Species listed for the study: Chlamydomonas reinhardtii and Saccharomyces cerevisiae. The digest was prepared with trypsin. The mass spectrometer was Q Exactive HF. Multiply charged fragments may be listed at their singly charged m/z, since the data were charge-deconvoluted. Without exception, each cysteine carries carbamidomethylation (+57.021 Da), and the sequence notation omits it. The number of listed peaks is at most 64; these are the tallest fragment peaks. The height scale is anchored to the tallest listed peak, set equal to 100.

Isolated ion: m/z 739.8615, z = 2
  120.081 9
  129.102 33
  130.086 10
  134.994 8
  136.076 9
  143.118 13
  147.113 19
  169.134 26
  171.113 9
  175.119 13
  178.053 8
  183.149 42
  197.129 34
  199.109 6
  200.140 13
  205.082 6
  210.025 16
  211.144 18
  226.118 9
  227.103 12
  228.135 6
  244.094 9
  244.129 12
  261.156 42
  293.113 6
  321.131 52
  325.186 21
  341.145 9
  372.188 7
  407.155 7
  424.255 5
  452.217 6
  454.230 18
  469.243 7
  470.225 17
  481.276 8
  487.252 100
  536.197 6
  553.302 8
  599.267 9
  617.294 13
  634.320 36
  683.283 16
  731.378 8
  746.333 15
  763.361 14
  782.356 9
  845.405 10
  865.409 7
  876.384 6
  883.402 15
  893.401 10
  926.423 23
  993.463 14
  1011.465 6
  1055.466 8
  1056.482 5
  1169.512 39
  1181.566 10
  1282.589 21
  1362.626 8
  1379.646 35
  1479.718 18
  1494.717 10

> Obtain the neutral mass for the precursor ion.
By the relation M = (m/z − 1.00728) × 2, M is 1477.708 Da.

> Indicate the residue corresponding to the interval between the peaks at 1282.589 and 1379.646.
The gap amounts to 97.057; the matching residue is proline (P) at residue mass 97.053.

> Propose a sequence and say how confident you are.
VPLNEYEFPENK
Confidence in the match: firm, 99%

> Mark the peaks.
147.113 = y1 | 261.156 = y2 | 487.252 = y4 | 634.320 = y5 | 763.361 = y6 | 926.423 = y7 | 1055.466 = y8 | 1169.512 = y9 | 1282.589 = y10 | 1379.646 = y11 | 197.129 = b2 | 424.255 = b4 | 553.302 = b5 | 845.405 = b7 | 129.102 = y1-H2O | 130.086 = y1-NH3 | 244.129 = y2-NH3 | 372.188 = y3-H2O | 469.243 = y4-H2O | 470.225 = y4-NH3 | 617.294 = y5-NH3 | 746.333 = y6-NH3 | 1362.626 = y11-NH3 | 169.134 = a2 | 183.149 = int. PL-CO | 199.109 = int. PE-CO | 200.140 = int. LN-CO | 211.144 = int. PL | 227.103 = int. PE | 228.135 = int. LN | 244.094 = int. NE | 293.113 = int. EY | 325.186 = int. PLN | 341.145 = int. PEN | 407.155 = int. NEY | 454.230 = int. PLNE | 536.197 = int. NEYE | 120.081 = immonium F | 136.076 = immonium Y

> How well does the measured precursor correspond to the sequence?
With a calculated m/z of 739.8617, the error comes to -0.3 ppm.

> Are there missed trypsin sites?
Zero.

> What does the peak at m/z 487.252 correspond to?
Ion y4 is the peak at m/z 487.252: the last 4 residues (PENK), charge 1+.

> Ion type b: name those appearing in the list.
b2, b4, b5 and b7.